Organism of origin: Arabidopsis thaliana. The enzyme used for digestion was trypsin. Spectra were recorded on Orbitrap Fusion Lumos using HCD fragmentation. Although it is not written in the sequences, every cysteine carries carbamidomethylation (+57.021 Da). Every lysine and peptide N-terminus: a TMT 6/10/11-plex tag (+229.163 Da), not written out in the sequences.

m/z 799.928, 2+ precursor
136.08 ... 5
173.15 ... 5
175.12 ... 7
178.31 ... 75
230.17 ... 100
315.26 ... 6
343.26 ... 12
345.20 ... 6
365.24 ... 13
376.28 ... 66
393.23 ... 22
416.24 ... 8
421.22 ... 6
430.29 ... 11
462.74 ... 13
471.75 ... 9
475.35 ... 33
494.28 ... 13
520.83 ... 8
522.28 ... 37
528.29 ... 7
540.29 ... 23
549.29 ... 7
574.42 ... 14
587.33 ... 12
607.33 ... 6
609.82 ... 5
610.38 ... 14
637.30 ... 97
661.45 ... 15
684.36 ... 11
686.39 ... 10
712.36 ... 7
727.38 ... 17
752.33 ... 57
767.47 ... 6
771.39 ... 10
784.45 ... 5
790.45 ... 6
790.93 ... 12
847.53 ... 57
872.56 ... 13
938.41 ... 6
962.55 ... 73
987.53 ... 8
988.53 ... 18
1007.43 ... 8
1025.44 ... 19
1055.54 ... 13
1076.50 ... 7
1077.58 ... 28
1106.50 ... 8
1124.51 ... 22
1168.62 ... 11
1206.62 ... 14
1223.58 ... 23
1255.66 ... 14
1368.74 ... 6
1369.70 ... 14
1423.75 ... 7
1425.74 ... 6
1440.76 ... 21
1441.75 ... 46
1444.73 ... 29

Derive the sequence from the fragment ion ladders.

The precursor m/z of 799.928 at charge 2+ translates to a neutral mass of 1597.841 Da.

y series read C-terminus first; origin at water plus a proton (19.018):
y1 376.28: +357.26 = K(+229.16)
y2 475.35: +99.07 = V
y3 574.42: +99.07 = V
y4 661.45: +87.03 = S
y5 847.53: +186.08 = W
y6 962.55: +115.02 = D
y7 1077.58: +115.03 = maybe D
y8 1206.62: +129.04 = E
Interval from the last y ion to the full peptide (MH+): 392.23 = Y with the terminal +229.16

The b-ion series, read from the N-terminus, with a start of 1.007 (one proton):
b1 393.23: +392.22 = Y with the terminal +229.16
b2 522.28: +129.05 = E
b3 637.30: +115.02 = maybe D
b4 752.33: +115.03 = D
b5 938.41: +186.08 = W
b6 1025.44: +87.03 = S
b7 1124.51: +99.07 = V
b8 1223.58: +99.07 = V
MH+ minus water minus the last b ion: 357.26 = K(+229.16)

These singly charged ions give only part of the sequence: YE<gap 115.02>DWSVVK.

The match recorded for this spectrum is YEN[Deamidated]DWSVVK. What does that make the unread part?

The gap of 115.02 is N[Deamidated], calculated 115.027.
Total: 1597.839 Da calculated, 1597.841 Da from the precursor.

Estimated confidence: 0.99
Identified fragments:
  136.08 imm Y
  230.17 whole tag
  365.24 a1+
  376.28 y1+
  393.23 b1+
  475.35 y2+
  494.28 a2+
  522.28 b2+
  574.42 y3+
  637.30 b3+
  661.45 y4+
  752.33 b4+
  790.93 precursor-H2O++
  847.53 y5+
  938.41 b5+
  962.55 y6+
  1007.43 b6-H2O+
  1025.44 b6+
  1077.58 y7+
  1106.50 b7-H2O+
  1124.51 b7+
  1206.62 y8+
  1223.58 b8+